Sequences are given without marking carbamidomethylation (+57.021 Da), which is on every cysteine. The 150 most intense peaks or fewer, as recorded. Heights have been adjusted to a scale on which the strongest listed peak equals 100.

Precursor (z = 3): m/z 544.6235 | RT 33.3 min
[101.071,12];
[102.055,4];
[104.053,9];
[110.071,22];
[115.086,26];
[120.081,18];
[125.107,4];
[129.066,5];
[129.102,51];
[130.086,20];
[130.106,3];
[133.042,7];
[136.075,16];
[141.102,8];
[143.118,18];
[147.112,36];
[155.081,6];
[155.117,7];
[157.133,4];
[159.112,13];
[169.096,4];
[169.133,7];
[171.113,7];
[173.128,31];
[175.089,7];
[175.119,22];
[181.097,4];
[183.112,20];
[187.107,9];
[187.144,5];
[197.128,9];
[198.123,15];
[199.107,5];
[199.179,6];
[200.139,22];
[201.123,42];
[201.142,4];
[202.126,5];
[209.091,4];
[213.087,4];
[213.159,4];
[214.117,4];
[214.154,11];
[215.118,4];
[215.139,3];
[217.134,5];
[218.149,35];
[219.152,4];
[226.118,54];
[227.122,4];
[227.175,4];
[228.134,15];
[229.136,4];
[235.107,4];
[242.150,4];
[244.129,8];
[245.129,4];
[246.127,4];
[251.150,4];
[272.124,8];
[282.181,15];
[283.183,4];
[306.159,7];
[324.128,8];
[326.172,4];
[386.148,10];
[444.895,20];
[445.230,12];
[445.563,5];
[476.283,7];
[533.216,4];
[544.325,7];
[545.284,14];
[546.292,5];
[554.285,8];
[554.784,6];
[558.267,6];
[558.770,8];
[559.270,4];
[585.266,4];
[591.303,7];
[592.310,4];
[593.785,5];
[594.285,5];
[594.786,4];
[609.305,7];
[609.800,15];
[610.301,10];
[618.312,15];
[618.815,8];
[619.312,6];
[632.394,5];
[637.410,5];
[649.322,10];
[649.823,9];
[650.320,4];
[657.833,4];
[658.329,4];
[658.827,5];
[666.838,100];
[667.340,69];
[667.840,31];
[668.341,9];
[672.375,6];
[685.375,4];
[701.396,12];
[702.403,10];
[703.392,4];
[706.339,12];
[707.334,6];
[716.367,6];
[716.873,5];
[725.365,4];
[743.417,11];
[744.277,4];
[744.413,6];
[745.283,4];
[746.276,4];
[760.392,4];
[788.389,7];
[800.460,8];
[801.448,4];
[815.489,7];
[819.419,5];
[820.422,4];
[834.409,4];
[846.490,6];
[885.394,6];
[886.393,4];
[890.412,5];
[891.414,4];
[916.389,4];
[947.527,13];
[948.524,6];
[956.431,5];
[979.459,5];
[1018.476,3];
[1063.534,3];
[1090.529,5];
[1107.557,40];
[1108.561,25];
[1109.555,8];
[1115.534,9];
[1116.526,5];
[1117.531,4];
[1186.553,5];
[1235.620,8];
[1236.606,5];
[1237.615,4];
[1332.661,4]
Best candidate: LSVPQCFVRPTEAK (very high, 99%)
Mods: only the fixed ones
Theoretical neutral mass: 1630.8501 Da
Matched intensity: 63%
What each peak is:
- 666.838: y11 2+
- 667.340: y11 2+ 13C
- 226.118: int PQ
- 129.102: y1-H2O
- 201.123: b2
- 1107.557: y9
- 147.112: y1
- 218.149: y2
- 173.128: a2
- 667.840: y11 2+ 13C2
- 1108.561: y9 13C
- 200.139: y2-H2O
- 183.112: b2-H2O
- 130.086: y1-NH3
- 444.895: y11 3+
- 120.081: immonium F
- 609.800: y10-NH3 2+
- 618.312: y10 2+
- 282.181: b3-H2O
- 198.123: int PQ-CO
- 159.112: int SV-CO
- 947.527: y8
- 445.230: y11 3+ 13C
- 101.071: immonium Q
- 701.396: y6
- 386.148: int PQC
- 702.403: y6 13C
- 610.301: y10-NH3 2+ 13C
- 197.128: int VP
- 187.107: int SV
- 668.341: y11 2+ 13C3
- 554.285: y9 2+
- 1235.620: y10
- 618.815: y10 2+ 13C
- 800.460: y7
- 1109.555: y9 13C2
- 133.042: immonium C(cam)
- 609.305: y10-H2O 2+
- 169.133: int VP-CO
- 788.389: int PQCFVR
- 171.113: int PT-CO
- 716.367: y12 2+
- 619.312: y10 2+ 13C2
- 948.524: y8 13C
- 554.784: y9 2+ 13C
- 199.107: int PT
- 1090.529: y9-NH3
- 716.873: y12 2+ 13C
- 445.563: y11 3+ 13C2
- 658.827: y11-NH3 2+ 13C
- 202.126: b2 13C
- 658.329: y11-NH3 2+
- 1332.661: y11
- 219.152: y2 13C
- 201.142: y2-H2O 13C
- 102.055: immonium E
- 181.097: int PT-H2O
- 657.833: y11-H2O 2+
- 227.122: int PQ 13C
- 533.216: int PQCF
- 169.096: int SV-H2O
- 283.183: b3-H2O 13C
- 130.106: y1-H2O 13C

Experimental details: organism=Homo sapiens. Sample details: run type: fraction series; strain: HCCLM3; material: cells; health: hepatocellular carcinoma; method: Q Exactive, data-dependent LC-MS/MS. Fragmentation = HCD.